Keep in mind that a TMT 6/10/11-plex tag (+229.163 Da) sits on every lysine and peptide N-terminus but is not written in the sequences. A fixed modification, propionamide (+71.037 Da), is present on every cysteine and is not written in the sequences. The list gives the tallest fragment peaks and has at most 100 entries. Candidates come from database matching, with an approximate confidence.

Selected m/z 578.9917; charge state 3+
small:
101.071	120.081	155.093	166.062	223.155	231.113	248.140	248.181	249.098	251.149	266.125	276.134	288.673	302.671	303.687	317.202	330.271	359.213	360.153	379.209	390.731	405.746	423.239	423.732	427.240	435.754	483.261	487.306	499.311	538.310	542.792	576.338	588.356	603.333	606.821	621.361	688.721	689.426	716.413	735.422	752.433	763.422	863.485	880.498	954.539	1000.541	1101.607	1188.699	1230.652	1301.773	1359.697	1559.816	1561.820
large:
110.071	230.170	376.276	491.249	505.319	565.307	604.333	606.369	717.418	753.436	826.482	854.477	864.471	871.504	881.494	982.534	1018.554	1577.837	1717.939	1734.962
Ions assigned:
376.28,y1 +K
505.32,y2 +E
606.37,y3 +T
303.69,y3^2
753.44,y4 +F
881.49,y5 +Q
1018.55,y6 +H
317.20,b1 +S
491.25,b2 +C
604.33,b3 +L
717.42,b4 +L
854.48,b5 +H
982.53,b6 +Q
565.31,b7^2 +F
1230.65,b8 +T
1359.70,b9 +E
487.31,y2-H2O
588.36,y3-H2O
735.42,y4-H2O
863.49,y5-H2O
864.47,y5-NH3
1000.54,y6-H2O
483.26,b6-NH3^2
606.82,b8-H2O^2
576.34,a3
689.43,a4
826.48,a5
954.54,a6
1734.96,p
223.16,LH-CO internal
248.14,QF-CO internal
251.15,LH internal
266.13,HQ internal
276.13,QF internal
379.21,LHQ internal
101.07,immonium Q
110.07,immonium H
120.08,immonium F
230.17,whole tag
Top hit: SCLLHQFTEK (99%)
Chemical formula: C72[13C]8H129N17[15N]2O21S
Mass error: -0.4 ppm
Share of listed intensity explained: 86%
Bonds covered: 9 of 9
Protein: Ras-related protein Rab-14 (Rab14, Q91V41)
Organism: Mus musculus
Neutral mass: 1733.953 Da

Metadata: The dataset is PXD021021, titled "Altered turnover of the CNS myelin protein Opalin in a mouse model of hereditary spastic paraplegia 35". The sample was sourced from Mus musculus. Sample conditions: material: brain myelin; mixed conditions: wild type and FA2H knockout at 6, 13 and 17 months. The proteins underwent trypsin digestion. Spectra from LTQ Orbitrap Velos. Fragment peaks have been charge-reduced to 1+ wherever their charge could be determined.